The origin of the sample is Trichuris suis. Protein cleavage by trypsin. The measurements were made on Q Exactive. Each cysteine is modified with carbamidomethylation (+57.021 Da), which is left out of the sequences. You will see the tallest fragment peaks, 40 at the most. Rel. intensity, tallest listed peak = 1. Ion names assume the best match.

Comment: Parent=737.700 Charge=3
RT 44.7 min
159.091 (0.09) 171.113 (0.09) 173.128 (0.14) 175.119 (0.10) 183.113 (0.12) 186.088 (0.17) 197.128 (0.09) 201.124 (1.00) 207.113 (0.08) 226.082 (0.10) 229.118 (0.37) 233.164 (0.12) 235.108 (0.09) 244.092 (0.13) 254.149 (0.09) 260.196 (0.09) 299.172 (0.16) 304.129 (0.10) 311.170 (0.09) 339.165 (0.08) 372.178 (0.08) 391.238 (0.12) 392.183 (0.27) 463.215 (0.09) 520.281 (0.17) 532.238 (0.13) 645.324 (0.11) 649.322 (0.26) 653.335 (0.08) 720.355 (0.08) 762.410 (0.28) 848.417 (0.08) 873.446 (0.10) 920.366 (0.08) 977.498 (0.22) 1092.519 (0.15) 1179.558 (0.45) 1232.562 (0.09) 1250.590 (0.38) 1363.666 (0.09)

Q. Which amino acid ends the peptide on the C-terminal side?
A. Lysine, written K.

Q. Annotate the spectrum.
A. 201.124 [a2], 1179.558 [y10], 1250.590 [y11], 229.118 [b2], 762.410 [y6], 392.183 [b3], 649.322 [y5], 977.498 [y8], 186.088 [internal GQ], 520.281 [y4], 299.172 [internal LGQ], 1092.519 [y9], 532.238 [b5-H2O], 391.238 [y3], 645.324 [b6-H2O], 873.446 [y7-NH3], 1363.666 [y12], 235.108 [internal YA], 463.215 [b4], 260.196 [y2], 171.113 [internal LG], 372.178 [internal LEE], 720.355 [b7], 848.417 [b8], 207.113 [internal YA-CO]

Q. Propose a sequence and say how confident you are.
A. DLYASLGQIASDSQLEEMIK
ID confidence: almost certain, 99%

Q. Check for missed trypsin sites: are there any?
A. Missed cleavages: none.

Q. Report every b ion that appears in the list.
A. b2, b3, b4, b7 and b8.

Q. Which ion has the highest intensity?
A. The peak at m/z 201.124 is assigned to a2, which represents the first 2 residues (DL), charge 1+, minus CO.

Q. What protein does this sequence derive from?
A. EF-hand domain-containing protein (M513_06281, A0A085NR54), residues 54 to 73.